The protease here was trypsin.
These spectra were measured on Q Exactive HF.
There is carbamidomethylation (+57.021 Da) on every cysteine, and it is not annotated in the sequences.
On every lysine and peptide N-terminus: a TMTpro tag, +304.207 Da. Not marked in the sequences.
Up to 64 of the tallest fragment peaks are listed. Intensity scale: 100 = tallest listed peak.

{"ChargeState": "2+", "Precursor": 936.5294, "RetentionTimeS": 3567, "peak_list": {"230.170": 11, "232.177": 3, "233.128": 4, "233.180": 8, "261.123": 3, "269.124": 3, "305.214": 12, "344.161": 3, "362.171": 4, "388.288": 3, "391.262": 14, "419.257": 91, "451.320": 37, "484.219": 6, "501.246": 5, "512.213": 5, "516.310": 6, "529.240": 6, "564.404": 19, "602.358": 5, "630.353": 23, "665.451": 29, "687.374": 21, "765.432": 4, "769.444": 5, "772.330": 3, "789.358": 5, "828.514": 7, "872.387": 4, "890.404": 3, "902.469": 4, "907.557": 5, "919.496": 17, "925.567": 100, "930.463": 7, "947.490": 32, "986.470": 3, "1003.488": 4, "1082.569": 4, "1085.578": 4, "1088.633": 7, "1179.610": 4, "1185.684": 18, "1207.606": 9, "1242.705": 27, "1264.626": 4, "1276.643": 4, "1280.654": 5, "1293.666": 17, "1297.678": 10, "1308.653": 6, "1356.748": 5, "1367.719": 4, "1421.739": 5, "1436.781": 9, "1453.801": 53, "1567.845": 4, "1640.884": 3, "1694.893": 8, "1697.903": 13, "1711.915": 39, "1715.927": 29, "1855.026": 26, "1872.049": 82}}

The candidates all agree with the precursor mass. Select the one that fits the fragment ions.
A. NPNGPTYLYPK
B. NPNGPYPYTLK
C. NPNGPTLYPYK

Answer: B

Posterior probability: 0.99
Peak annotations:
- y1+, 451.320
- y2+, 564.404
- y3+, 665.451
- y4+, 828.514
- y5+, 925.567
- y6+, 1088.633
- y7+, 1185.684
- y8+, 1242.705
- y9+, 1356.748
- y10+, 1453.801
- b1+, 419.257
- b2+, 516.310
- b3+, 630.353
- b4+, 687.374
- b6+, 947.490
- b8+, 1207.606
- b9+, 1308.653
- b10+, 1421.739
- y5-H2O+, 907.557
- y10-NH3+, 1436.781
- b6-NH3+, 930.463
- a1+, 391.262
- a3+, 602.358
- a6+, 919.496
- a8+, 1179.610
- a9+, 1280.654
- precursor+, 1872.049
- internal PY-CO, 233.128
- internal PY, 261.123
- internal PNG, 269.124
- internal PYT-H2O, 344.161
- internal PYT, 362.171
- internal PNGPY, 529.240
- whole tag, 305.214